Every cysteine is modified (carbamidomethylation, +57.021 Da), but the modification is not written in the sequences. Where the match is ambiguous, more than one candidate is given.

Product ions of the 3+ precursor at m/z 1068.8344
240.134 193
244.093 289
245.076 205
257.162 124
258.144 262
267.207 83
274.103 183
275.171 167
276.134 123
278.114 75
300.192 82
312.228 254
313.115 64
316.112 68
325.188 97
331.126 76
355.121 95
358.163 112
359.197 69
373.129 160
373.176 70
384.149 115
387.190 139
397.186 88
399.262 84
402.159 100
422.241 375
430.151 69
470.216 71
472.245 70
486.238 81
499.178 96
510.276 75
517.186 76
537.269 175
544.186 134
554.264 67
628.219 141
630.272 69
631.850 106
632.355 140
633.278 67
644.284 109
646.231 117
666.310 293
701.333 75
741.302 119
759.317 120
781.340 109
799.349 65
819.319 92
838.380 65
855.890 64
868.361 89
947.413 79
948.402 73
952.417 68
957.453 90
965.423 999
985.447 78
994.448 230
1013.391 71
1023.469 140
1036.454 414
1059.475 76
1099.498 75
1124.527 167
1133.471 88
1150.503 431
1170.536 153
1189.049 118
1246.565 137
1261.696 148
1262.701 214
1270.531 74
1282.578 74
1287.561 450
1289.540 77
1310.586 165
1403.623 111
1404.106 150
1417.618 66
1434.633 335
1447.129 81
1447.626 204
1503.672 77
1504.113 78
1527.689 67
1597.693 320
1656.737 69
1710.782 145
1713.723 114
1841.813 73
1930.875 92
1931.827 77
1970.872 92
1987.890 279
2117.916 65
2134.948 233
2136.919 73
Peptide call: VVLSGEGADEIFGGYLYFHNAPSDEDFQK [very high]
Calculated monoisotopic mass: 3203.4724 Da
Error: +2.8 ppm
From protein: Asparagine synthetase [glutamine-hydrolyzing] (asns-2, Q21463)
Location: 337-365
Species: Caenorhabditis elegans
Neutral mass: 3203.481 Da
Order taken from the database: G5-E6, G7-A8, G14-Y15, Q28-K29
What each peak is: 275.171: y2+ | 422.241: y3+ | 537.269: y4+ | 666.310: y5+ | 781.340: y6+ | 868.361: y7+ | 965.423: y8+ | 1036.454: y9+ | 1150.503: y10+ | 1287.561: y11+ | 644.284: y11++ | 1434.633: y12+ | 1597.693: y13+ | 799.349: y13++ | 1710.782: y14+ | 855.890: y14++ | 1930.875: y16+ | 1987.890: y17+ | 994.448: y17++ | 2134.948: y18+ | 1124.527: y19++ | 1189.049: y20++ | 1246.565: y21++ | 1310.586: y23++ | 1403.623: y25++ | 1447.129: y26++ | 1503.672: y27++ | 312.228: b3+ | 399.262: b4+ | 957.453: b10+ | 257.162: y2-H2O+ | 258.144: y2-NH3+ | 947.413: y8-H2O+ | 948.402: y8-NH3+ | 1133.471: y10-NH3+ | 1270.531: y11-NH3+ | 1417.618: y12-NH3+ | 1970.872: y17-NH3+ | 985.447: y17-H2O++ | 2117.916: y18-NH3+ | 1059.475: y18-NH3++ | 244.093: internal GEG | 245.076: internal DE | 274.103: internal SGE | 276.134: internal FQ | 278.114: internal GGY | 300.192: internal VLS | 316.112: internal ADE | 331.126: internal SGEG | 358.163: internal DEI | 387.190: internal LSGE | 470.216: internal FHNA | 544.186: internal PSDED | 1447.626: y26++ iso1

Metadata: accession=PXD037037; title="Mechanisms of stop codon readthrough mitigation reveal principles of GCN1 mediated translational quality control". The study's record names Caenorhabditis elegans and Homo sapiens. Protein cleavage by trypsin. Mass spectrometer: Q Exactive HF. Fragmentation method: HCD.